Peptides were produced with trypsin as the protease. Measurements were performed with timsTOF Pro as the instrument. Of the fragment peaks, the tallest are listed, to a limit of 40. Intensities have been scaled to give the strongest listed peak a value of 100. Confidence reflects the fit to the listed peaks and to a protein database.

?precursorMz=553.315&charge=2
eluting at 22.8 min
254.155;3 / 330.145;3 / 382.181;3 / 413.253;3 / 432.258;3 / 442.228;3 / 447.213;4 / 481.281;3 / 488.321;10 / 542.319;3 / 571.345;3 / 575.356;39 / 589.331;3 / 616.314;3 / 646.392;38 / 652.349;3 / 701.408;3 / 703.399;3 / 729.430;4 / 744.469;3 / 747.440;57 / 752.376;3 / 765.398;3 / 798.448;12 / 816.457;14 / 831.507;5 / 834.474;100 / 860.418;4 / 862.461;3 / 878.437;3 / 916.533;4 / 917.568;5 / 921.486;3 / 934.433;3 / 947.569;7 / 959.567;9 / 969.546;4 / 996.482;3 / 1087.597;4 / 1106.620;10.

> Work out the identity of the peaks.
488.321 [y4+], 575.356 [y5+ +S], 646.392 [y6+ +A], 747.440 [y7+ +T], 834.474 [y8+ +S], 729.430 [y7-H2O+], 816.457 [y8-H2O+], 254.155 [b3-H2O+], 442.228 [b5-H2O+]

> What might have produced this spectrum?
ASISTASSLLR (almost certain, 99%)

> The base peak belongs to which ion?
What appears at m/z 834.474 is y8+, namely the last 8 residues (STASSLLR), charge 1+.

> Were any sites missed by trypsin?
No missed cleavages.

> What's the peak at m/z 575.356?
m/z 575.356 is assigned as y5+, that is, the last 5 residues (SSLLR), charge 1+.